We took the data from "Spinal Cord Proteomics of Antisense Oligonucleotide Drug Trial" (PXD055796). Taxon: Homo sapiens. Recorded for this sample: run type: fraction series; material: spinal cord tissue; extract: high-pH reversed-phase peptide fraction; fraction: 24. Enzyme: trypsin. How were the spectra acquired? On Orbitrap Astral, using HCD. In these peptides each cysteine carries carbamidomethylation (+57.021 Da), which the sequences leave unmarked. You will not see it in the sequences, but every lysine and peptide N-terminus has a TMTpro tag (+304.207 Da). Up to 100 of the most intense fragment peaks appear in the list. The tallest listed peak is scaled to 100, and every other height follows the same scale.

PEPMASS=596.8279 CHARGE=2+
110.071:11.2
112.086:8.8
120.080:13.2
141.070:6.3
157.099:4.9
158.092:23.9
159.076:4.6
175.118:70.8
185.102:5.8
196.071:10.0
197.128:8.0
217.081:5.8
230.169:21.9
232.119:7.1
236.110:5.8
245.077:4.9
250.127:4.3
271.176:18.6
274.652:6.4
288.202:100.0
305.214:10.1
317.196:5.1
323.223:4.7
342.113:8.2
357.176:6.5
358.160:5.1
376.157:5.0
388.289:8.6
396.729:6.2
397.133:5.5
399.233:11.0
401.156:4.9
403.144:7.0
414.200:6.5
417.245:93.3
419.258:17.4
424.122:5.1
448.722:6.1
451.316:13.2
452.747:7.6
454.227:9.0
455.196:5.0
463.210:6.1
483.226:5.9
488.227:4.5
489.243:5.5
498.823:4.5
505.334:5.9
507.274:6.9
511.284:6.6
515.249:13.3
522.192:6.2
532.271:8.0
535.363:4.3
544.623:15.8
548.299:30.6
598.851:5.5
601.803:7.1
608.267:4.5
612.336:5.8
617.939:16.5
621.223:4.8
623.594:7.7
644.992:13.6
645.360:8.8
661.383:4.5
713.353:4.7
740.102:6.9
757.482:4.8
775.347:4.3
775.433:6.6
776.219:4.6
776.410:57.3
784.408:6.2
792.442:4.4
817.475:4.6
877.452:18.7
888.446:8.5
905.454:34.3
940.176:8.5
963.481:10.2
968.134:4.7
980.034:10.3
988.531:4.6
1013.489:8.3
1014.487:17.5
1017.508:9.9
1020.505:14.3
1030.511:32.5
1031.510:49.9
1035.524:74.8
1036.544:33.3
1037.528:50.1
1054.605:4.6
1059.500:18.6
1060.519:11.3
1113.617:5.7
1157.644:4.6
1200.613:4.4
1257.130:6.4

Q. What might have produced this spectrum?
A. NEIDELR
How sure: firm, 98%
Other candidates: none close

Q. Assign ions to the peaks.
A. 175.118 -> y(1), 288.202 -> y(2), 417.245 -> y(3), 532.271 -> y(4), 645.360 -> y(5), 419.258 -> b(1), 548.299 -> b(2), 661.383 -> b(3), 776.410 -> b(4), 905.454 -> b(5), 158.092 -> y(1)-NH3, 271.176 -> y(2)-NH3, 399.233 -> y(3)-H2O, 515.249 -> y(4)-NH3, 877.452 -> a(5), 358.160 -> EID internal, 112.086 -> R-NH3 immonium, 305.214 -> intact tag

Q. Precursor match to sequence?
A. The calculated m/z equals 596.8283; accordingly, the error equals -0.6 ppm.